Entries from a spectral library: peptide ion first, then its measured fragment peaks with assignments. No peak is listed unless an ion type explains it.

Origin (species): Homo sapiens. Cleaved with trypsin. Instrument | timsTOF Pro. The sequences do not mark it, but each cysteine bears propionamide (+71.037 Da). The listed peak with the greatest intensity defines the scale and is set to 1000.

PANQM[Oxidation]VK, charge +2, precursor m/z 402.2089
283.142/73 (b3)
393.210/87 (y3)
411.200/182 (b4)
503.264/81 (y4-H2O)
504.248/54 (y4-NH3)
530.239/42 (a5)
558.232/70 (b5)
618.292/71 (y5-NH3)
635.316/93 (y5)
642.358/1000 (y6-CH4SO)
689.335/52 (y6-NH3)
706.356/336 (y6)
ID confidence: secure, 98%

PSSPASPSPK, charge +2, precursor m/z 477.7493
244.167/75 (y2)
254.114/43 (b3-H2O)
256.131/41 (int. SPA)
272.125/69 (b3)
342.194/81 (y7 2+)
343.162/133 (int. SSPA)
376.698/65 (y8-H2O 2+)
410.244/35 (y4-H2O)
422.205/53 (b5-H2O)
428.249/419 (y4)
440.217/117 (b5)
497.269/78 (y5-H2O)
509.233/50 (b6-H2O)
515.287/218 (y5)
527.250/97 (b6)
586.320/245 (y6)
665.360/84 (y7-H2O)
683.370/1000 (y7)
693.314/89 (b8-H2O)
752.388/57 (y8-H2O)
770.403/642 (y8)
839.427/59 (y9-H2O)
840.422/77 (y9-NH3)
857.439/906 (y9)
ID confidence: secure, 99%

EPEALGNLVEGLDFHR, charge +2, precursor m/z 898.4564
312.175/205 (y2)
338.136/1000 (b3-H2O)
409.170/282 (b4-H2O)
427.180/411 (b4)
459.245/587 (y3)
522.255/445 (b5-H2O)
540.264/382 (b5)
579.281/330 (b6-H2O)
685.375/183 (y12 2+)
687.364/314 (y5)
693.320/474 (b7-H2O)
744.382/286 (y6)
806.403/539 (b8-H2O)
873.424/847 (y7)
889.444/948 (precursor-H2O 2+)
923.475/363 (b9)
972.492/306 (y8)
1085.571/194 (y9)
1256.631/365 (y11)
ID confidence: secure, 99%